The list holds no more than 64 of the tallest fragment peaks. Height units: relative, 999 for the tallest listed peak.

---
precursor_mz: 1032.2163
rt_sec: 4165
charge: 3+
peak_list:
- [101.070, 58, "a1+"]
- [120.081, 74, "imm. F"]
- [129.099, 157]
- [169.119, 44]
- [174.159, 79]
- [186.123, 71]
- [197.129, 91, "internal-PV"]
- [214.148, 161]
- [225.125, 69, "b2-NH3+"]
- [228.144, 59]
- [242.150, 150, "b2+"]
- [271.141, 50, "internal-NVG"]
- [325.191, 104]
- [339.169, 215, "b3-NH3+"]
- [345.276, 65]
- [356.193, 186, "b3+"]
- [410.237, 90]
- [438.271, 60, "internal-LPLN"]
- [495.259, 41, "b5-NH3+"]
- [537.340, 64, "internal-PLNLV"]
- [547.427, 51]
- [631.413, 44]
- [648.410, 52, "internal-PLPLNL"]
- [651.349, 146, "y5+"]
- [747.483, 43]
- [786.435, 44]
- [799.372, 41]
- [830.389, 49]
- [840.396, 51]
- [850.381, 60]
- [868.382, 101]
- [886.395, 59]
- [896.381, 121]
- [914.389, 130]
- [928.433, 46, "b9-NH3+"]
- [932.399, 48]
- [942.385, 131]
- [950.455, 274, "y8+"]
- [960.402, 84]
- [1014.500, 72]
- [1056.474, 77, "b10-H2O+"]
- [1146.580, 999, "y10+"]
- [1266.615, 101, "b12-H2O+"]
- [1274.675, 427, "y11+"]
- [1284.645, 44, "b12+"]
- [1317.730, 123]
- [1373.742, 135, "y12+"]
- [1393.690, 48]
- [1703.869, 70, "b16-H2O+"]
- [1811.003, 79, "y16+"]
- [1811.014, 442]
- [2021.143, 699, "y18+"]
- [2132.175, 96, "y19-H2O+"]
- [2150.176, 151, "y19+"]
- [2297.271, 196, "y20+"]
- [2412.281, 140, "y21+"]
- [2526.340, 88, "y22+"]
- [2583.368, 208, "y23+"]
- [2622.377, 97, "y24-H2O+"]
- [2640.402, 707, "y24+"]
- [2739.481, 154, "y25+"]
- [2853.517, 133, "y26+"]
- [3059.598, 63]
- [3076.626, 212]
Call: QLNVGGNDFEPLPLNLVKPVPSDFEISR
Conf.: 0.99
Mods: none
Monoisotopic mass: 3093.6135 Da
Bonds covered: 15 of 27
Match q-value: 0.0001

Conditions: Proteins were proteolysed with trypsin.